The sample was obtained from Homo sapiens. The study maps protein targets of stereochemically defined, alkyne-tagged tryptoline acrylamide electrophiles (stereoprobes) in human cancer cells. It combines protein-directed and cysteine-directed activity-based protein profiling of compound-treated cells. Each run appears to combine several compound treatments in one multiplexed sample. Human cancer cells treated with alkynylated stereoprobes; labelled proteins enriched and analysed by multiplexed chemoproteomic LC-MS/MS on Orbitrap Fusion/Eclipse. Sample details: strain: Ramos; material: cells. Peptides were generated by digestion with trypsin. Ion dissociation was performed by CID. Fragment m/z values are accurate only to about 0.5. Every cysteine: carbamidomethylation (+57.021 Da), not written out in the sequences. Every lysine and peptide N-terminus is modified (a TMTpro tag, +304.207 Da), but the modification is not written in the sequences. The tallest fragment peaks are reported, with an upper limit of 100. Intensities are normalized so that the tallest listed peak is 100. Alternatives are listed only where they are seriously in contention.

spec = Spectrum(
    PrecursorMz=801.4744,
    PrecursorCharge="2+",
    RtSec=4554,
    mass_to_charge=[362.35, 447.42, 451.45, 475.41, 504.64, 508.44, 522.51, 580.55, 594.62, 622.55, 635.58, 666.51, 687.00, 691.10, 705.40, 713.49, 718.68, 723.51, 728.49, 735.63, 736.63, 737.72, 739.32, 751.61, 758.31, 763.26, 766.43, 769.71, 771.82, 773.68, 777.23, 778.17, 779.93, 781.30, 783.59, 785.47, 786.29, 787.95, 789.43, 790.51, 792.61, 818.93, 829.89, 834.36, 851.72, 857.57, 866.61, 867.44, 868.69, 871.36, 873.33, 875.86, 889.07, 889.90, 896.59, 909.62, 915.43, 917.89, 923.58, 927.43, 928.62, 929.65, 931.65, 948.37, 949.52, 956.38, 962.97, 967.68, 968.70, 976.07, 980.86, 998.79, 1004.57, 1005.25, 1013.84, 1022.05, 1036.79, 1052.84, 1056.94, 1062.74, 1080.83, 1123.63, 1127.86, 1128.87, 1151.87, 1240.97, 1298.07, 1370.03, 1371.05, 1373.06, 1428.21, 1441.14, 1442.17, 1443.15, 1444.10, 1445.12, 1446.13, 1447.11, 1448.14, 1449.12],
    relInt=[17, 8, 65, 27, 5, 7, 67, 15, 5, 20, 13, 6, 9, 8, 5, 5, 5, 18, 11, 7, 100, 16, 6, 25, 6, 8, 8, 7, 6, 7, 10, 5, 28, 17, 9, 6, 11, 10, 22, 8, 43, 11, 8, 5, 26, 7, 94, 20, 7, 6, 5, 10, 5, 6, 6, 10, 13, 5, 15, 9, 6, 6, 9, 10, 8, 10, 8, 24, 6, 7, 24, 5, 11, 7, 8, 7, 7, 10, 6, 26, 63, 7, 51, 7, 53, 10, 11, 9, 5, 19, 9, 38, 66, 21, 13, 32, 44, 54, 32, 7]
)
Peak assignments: 451.45 y1 | 522.51 y2 | 635.58 y3 | 736.63 y4 | 851.72 y5 | 980.86 y6 | 1127.86 y7 | 1240.97 y8 | 362.35 b1 | 475.41 b2 | 622.55 b3 | 751.61 b4 | 866.61 b5 | 967.68 b6 | 1080.83 b7 | 1151.87 b8 | 718.68 y4-H2O | 1062.74 b7-H2O | 447.42 a2 | 594.62 a3 | 792.61 p-H2O²⁺ | 737.72 y4 isotope | 867.44 b5 isotope | 968.70 b6 isotope | 1128.87 y7 isotope
Candidates, best first:
1. GIFEDTIAK (very strong)
Modifications: only the fixed ones
Chemical formula: C61[13C]14H122N12[15N]4O21
Error: +1.3 ppm
Intensity explained: 48%
Cleavages seen: 8 of 8
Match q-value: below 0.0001